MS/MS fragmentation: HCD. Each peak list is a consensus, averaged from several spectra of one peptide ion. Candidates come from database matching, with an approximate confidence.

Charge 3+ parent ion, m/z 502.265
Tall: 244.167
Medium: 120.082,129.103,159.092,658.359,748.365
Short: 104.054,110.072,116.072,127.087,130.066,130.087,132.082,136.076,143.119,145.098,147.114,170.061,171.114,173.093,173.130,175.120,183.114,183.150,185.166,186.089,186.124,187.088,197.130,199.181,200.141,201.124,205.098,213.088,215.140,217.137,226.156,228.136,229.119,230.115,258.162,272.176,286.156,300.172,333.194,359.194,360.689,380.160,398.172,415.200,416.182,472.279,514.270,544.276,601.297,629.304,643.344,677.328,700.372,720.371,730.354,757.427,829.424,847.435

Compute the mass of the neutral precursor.
1503.773 Da [(m/z − 1.00728) × 3].

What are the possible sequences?
FGKTEGGAVWLDPK - confident

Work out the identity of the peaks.
imm F (120.082); y1-H2O+ (129.103); y1-NH3+ (130.087); internal-AV-CO (143.119); y1+ (147.114); imm W (159.092); internal-AV (171.114); internal-GGA (186.089); internal-GK (186.124); b2-H2O+ (187.088); internal-LD-CO (201.124); b2+ (205.098); internal-DP (213.088); y2-H2O+ (226.156); internal-GAV (228.136); internal-LD (229.119); y2+ (244.167); internal-VW-CO (258.162); internal-WL-CO (272.176); internal-VW (286.156); internal-WL (300.172); b3+ (333.194); y3+ (359.194); internal-WLD (415.200); y4+ (472.279); internal-VWLD (514.270); y5+ (658.359); b7+ (677.328); a8+ (720.371); b8-H2O+ (730.354); b8+ (748.365); y6+ (757.427); b9-H2O+ (829.424); b9+ (847.435)

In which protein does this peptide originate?
Tyrosine--tRNA ligase (tyrS, P0AGJ9), residues 236 to 249.